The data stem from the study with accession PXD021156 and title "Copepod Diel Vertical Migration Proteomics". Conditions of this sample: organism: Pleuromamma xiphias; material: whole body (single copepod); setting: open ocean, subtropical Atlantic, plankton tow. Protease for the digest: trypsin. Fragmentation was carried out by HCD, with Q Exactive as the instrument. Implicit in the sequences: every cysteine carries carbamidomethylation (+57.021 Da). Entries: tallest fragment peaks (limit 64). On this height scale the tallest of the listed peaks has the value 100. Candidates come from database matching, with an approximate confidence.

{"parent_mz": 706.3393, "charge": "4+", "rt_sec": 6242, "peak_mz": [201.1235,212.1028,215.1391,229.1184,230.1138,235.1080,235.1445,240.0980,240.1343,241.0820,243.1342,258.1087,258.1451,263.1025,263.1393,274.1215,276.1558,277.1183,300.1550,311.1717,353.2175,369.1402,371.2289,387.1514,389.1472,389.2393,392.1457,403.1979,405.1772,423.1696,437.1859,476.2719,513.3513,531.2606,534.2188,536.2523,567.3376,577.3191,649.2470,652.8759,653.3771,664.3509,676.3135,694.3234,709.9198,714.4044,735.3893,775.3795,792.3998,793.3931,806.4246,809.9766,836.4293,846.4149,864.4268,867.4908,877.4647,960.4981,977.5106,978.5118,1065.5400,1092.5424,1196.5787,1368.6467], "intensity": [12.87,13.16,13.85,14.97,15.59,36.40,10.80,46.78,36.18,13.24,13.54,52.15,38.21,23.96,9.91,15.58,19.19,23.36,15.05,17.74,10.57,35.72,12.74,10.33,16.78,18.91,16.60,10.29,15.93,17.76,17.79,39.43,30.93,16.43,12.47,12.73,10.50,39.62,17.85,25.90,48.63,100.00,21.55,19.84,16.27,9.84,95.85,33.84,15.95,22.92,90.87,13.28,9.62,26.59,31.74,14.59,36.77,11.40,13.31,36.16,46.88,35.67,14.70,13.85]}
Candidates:
1) EKLCYVALDFEQEM(ox)ATAAASTSLEK at M+1 [high, 99%]
Chemical formula: C121H193N29O44S2
Explained intensity: 80%
Observed mass: 2821.328 Da (M+1 peak)
Peak assignments: 201.1235 internal-SL, 212.1028 internal-AAS-H2O, 215.1391 internal-LE-CO, 229.1184 internal-LD, 230.1138 internal-AAS, 235.1080 internal-DF-CO, 235.1445 internal-YV-CO, 240.0980 internal-EQ-H2O, 240.1343 b2-H2O, 243.1342 internal-LE, 258.1087 internal-EQ, 258.1451 b2, 263.1025 internal-DF, 263.1393 internal-YV, 274.1215 internal-LC, 276.1558 y2, 277.1183 internal-FE, 300.1550 internal-ALD, 353.2175 b3-H2O, 369.1402 internal-EQE-H2O, 371.2289 b3, 387.1514 internal-EQE, 389.2393 y3, 392.1457 internal-DFE, 405.1772 internal-FEQ, 423.1696 internal-CYV, 437.1859 internal-LCY, 476.2719 y4, 531.2606 b4, 534.2188 internal-FEQE, 536.2523 internal-LCYV, 577.3191 y5, 664.3509 y6, 676.3135 b5-H2O, 694.3234 b5, 735.3893 y7, 775.3795 b6-H2O, 793.3931 b6, 806.4246 y8, 836.4293 a7, 846.4149 b7-H2O, 864.4268 b7, 877.4647 y9, 977.5106 b8, 978.5118 y10, 1092.5424 b9, 1196.5787 y12, 1368.6467 b11